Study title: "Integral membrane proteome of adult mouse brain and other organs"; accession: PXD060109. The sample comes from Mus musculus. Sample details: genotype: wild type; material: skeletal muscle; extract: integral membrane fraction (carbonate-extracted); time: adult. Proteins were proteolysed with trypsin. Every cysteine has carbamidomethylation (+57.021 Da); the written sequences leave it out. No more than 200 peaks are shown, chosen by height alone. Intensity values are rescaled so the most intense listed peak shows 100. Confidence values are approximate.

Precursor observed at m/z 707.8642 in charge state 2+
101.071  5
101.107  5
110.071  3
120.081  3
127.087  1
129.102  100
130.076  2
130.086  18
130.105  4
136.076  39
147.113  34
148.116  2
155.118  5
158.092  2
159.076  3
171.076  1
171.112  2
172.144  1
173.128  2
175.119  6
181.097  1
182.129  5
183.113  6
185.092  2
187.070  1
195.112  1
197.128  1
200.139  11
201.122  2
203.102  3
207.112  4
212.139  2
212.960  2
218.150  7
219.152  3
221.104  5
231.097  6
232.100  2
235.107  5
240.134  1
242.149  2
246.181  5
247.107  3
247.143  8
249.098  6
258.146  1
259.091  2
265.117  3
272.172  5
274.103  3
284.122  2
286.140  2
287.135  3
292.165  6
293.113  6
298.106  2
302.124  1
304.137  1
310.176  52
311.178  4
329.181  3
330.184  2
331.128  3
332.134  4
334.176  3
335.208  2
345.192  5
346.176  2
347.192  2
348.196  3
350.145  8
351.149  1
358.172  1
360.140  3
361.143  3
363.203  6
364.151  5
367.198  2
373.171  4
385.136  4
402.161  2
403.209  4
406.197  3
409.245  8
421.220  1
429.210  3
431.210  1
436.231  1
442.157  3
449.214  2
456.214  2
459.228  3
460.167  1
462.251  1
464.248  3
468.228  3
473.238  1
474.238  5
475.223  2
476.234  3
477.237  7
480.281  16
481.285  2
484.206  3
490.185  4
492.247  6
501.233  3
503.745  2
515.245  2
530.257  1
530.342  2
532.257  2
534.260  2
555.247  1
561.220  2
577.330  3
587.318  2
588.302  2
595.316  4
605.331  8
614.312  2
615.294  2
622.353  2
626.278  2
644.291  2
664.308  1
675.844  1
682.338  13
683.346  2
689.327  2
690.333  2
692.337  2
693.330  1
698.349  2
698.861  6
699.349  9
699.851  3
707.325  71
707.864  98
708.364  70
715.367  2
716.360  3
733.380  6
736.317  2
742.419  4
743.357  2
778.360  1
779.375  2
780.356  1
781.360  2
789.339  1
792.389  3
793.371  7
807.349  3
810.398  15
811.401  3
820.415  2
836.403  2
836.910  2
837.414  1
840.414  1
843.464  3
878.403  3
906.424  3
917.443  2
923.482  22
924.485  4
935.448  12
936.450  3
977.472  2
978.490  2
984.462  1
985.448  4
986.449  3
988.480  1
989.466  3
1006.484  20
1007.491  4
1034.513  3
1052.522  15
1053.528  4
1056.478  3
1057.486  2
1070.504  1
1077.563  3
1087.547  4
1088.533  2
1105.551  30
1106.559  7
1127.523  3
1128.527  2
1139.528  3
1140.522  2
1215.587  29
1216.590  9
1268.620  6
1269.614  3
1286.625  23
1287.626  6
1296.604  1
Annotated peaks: y1 +K 147.11; y2 +Y 310.18; y3 +V 409.25; y4 +A 480.28; y6 +SD 682.34; y7 +Q 810.40; y8 +L 923.48; y9 +E 1052.52; y10 +Y 1215.59; y11 +A 1286.63; b2 +KA 200.14; b3 +Y 363.20; b4 +E 492.25; b5 +L 605.33; b6 +Q 733.38; b6++ 367.20; b7 +S 820.42; b8 +D 935.45; b8++ 468.23; b9 +A 1006.48; b9++ 503.75; b10 +V 1105.55; b11 +Y 1268.62; y1-H2O 129.10; y1-NH3 130.09; y2-H2O 292.17; y7-H2O 792.39; y7-NH3 793.37; y9-H2O 1034.51; b2-H2O 182.13; b2-NH3 183.11; b3-H2O 345.19; b3-NH3 346.18; b4-H2O 474.24; b4-NH3 475.22; b5-H2O 587.32; b5-NH3 588.30; b6-NH3 716.36; b8-H2O 917.44; b9-H2O 988.48; b9-NH3 989.47; b10-H2O 1087.55; b10-NH3 1088.53; a1 101.11; a2 172.14; a3 335.21; a4 464.25; a5 577.33; a9 978.49; a10 1077.56; p-H2O++ 698.86; p-NH3++ 699.35; p++ 707.86; internal DA-CO 159.08; internal AV 171.11; internal DA 187.07; internal AY-CO 207.11; internal AY 235.11; internal LQ 242.15; internal YE-CO 265.12; internal SDA 274.10; internal DAV 286.14; internal YE 293.11; internal LQS 329.18; internal AVY 334.18; internal AYE 364.15; internal SDAV 373.17; internal QSDA 402.16; internal YEL 406.20; internal AYEL 477.24; immonium Q 101.07; immonium Y 136.08; y1-H2O isotope 130.11; y1 isotope 148.12; y2 isotope 311.18; y4 isotope 481.29; y6 isotope 683.35; p-NH3++ isotope 699.85; p++ isotope 708.36; y7 isotope 811.40; y8 isotope 924.49; b8 isotope 936.45; b9 isotope 1007.49; y9 isotope 1053.53; b10 isotope 1106.56; y10 isotope 1216.59; b11 isotope 1269.61; y11 isotope 1287.63
Call: KAYELQSDAVYK, probability 0.99
Modified residues: none | Chemical formula: C64H99N15O21 | Theoretical neutral mass: 1413.7140 Da | Error: -0.1 ppm | Bonds covered: 11 of 11 | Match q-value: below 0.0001 | Protein: Nebulin (Neb, A0A571BF58) | Protein positions: 4826-4837 | Organism: Mus musculus | Stretches of unproven order: none